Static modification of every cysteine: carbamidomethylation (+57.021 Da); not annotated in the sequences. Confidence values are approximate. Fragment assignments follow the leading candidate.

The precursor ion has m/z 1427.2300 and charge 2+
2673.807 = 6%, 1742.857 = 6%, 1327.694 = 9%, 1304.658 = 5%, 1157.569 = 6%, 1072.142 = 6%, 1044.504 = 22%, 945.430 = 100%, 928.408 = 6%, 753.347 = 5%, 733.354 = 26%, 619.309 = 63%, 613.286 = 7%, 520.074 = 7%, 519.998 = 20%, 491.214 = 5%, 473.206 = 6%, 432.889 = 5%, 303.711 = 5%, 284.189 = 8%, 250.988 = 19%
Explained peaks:
473.206  internal-PPYD
619.309  y5
733.354  y6
753.347  b7-NH3
928.408  y8-NH3
945.430  y8
1044.504  y9
1157.569  y10
1304.658  y23-NH3^2+
1327.694  y12
1742.857  y15
Top hit: NIQVDEANLLTWQGLIVPDNPPYDK via the M+1 peak (fairly confident)
Modifications: none
Formula: C129H198N32O41
From protein: Ubiquitin-conjugating enzyme E2 L3 (UBE2L3, P68036)
Position in protein: 24-48
Precursor neutral mass: 2852.445 Da (M+1 peak)

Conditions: This one is from Homo sapiens. Digestion enzyme: trypsin. Fragmentation mode: HCD.